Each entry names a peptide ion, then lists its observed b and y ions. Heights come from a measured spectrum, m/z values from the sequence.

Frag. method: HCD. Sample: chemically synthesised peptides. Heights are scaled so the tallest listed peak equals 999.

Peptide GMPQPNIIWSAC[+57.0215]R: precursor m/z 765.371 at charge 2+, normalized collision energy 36
175.119	80 [y1]
335.150	20 [y2]
406.187	20 [y3]
493.219	100 [y4]
558.785	20 [y9^2+]
679.298	220 [y5]
792.382	230 [y6]
905.466	70 [y7]
1019.509	90 [y8]
1116.562	999 [y9]
1244.620	30 [y10]
1341.673	50 [y11]

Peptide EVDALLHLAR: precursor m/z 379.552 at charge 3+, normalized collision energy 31
175.119	190 [y1]
246.156	170 [y2]
248.653	689 [y4^2+]
305.195	290 [y5^2+]
359.240	490 [y3]
361.737	180 [y6^2+]
397.256	110 [y7^2+]
454.769	140 [y8^2+]
496.299	999 [y4]
609.383	659 [y5]
722.467	170 [y6]
793.504	30 [y7]

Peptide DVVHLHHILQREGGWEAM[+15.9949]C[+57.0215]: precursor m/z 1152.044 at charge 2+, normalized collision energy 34
179.048	70 [y1]
215.103	110 [b2]
314.171	20 [b3]
326.084	80 [y2]
397.121	30 [y3]
451.230	999 [b4]
564.314	599 [b5]
674.883	20 [b11^2+]
701.373	300 [b6]
739.405	30 [b12^2+]
767.916	10 [b13^2+]
796.426	40 [b14^2+]
801.861	10 [y13^2+]
838.432	270 [b7]
870.391	50 [y14^2+]
889.466	70 [b15^2+]
926.933	20 [y15^2+]
951.516	140 [b8]
953.987	220 [b16^2+]
989.506	150 [b17^2+]
995.462	80 [y16^2+]
1044.996	20 [y17^2+]
1063.023	90 [b18^2+]
1064.600	60 [b9]
1094.531	40 [y18^2+]
1192.659	40 [b10]
1239.488	40 [y10]
1352.572	80 [y11]
1465.656	80 [y12]
1477.802	20 [b12]
1591.845	20 [b14]
1602.715	100 [y13]
1739.774	70 [y14]
1852.858	20 [y15]

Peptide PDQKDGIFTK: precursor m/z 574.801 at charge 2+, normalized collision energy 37
147.113	789 [y1]
213.087	779 [b2]
248.160	999 [y2]
341.146	460 [b3]
395.229	689 [y3]
404.732	60 [y7^2+]
468.761	70 [y8^2+]
469.241	120 [b4]
508.313	70 [y4]
526.275	190 [y9^2+]
565.334	539 [y5]
584.267	130 [b5]
641.289	110 [b6]
680.361	689 [y6]
754.373	150 [b7]
808.456	490 [y7]
901.441	120 [b8]
936.515	180 [y8]
1002.489	20 [b9]
1051.542	400 [y9]

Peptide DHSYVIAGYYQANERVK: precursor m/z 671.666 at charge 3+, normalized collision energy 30
147.113	110 [y1]
246.181	20 [y2]
253.093	999 [b2]
323.188	20 [y5^2+]
340.125	200 [b3]
358.706	30 [y6^2+]
393.693	30 [b7^2+]
402.282	110 [y3]
422.203	40 [b8^2+]
503.188	210 [b4]
504.267	220 [y8^2+]
531.325	40 [y4]
585.799	40 [y9^2+]
602.257	390 [b5]
614.309	160 [y10^2+]
645.368	340 [y5]
649.828	220 [y11^2+]
706.370	220 [y12^2+]
715.341	270 [b6]
716.405	719 [y6]
755.904	100 [y13^2+]
786.378	120 [b7]
837.436	200 [y14^2+]
843.400	470 [b8]
844.464	669 [y7]
880.952	360 [y15^2+]
1006.463	320 [b9]
1007.527	450 [y8]
1169.526	40 [b10]
1170.590	120 [y9]
1227.612	260 [y10]
1298.649	160 [y11]
1411.733	80 [y12]

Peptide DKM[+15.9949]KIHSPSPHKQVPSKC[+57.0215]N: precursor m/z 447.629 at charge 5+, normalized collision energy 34
133.061	170 [y1]
244.129	234 [b2]
293.091	638 [y2]
303.139	978 [y5^2+]
316.675	64 [b5^2+]
347.511	64 [b9^3+]
391.165	42 [b3]
421.186	298 [y3]
425.549	42 [b11^3+]
428.721	446 [b7^2+]
468.247	298 [b12^3+]
477.247	85 [b8^2+]
480.750	21 [y8^2+]
508.218	680 [y4]
510.933	446 [b13^3+]
520.763	170 [b9^2+]
543.956	128 [b14^3+]
569.290	21 [b10^2+]
597.806	42 [y10^2+]
605.271	999 [y5]
615.325	42 [y16^3+]
632.344	42 [b5]
637.819	85 [b11^2+]
701.867	42 [b12^2+]
769.403	21 [b6]

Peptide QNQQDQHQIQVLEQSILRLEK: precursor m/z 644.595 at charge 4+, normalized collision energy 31
147.113	874 [y1]
243.109	458 [b2]
276.155	125 [y2]
371.167	208 [b3]
389.239	125 [y3]
429.774	166 [y7^2+]
440.189	208 [b7^2+]
493.803	375 [y8^2+]
504.218	42 [b8^2+]
545.341	250 [y4]
558.325	583 [y9^2+]
560.760	166 [b9^2+]
612.023	458 [y15^3+]
614.253	125 [b5]
614.867	916 [y10^2+]
624.789	291 [b10^2+]
654.709	166 [y16^3+]
658.425	874 [y5]
664.401	749 [y11^2+]
674.324	291 [b11^2+]
693.052	791 [y17^3+]
728.430	874 [y12^2+]
730.866	83 [b12^2+]
735.738	250 [y18^3+]
767.408	333 [b19^3+]
771.509	458 [y6]
778.424	208 [y19^3+]
784.972	541 [y13^2+]
816.438	250 [y20^3+]
849.001	500 [y14^2+]
858.541	999 [y7]
879.370	42 [b7]
986.599	541 [y8]
1115.642	500 [y9]
1228.726	166 [y10]
1327.794	83 [y11]

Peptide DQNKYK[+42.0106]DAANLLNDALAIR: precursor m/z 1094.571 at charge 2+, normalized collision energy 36
175.119	340 [y1]
244.093	559 [b2]
358.136	90 [b3]
359.240	160 [y3]
543.361	999 [y5]
649.294	290 [b5]
772.431	110 [y7]
885.515	290 [y8]
998.599	260 [y9]
1112.642	410 [y10]
1183.679	460 [y11]
1254.716	849 [y12]
1369.743	749 [y13]
1539.849	609 [y14]
1702.912	290 [y15]

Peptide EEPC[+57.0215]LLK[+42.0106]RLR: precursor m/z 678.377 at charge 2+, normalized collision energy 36
175.119	170 [y1]
259.092	60 [b2]
288.203	40 [y2]
420.793	30 [y6^2+]
500.808	20 [y7^2+]
549.334	999 [y8^2+]
613.856	150 [y9^2+]
727.494	30 [y5]
840.578	20 [y6]
1000.608	20 [y7]
1068.551	30 [b8]
1097.661	50 [y8]
1181.635	30 [b9]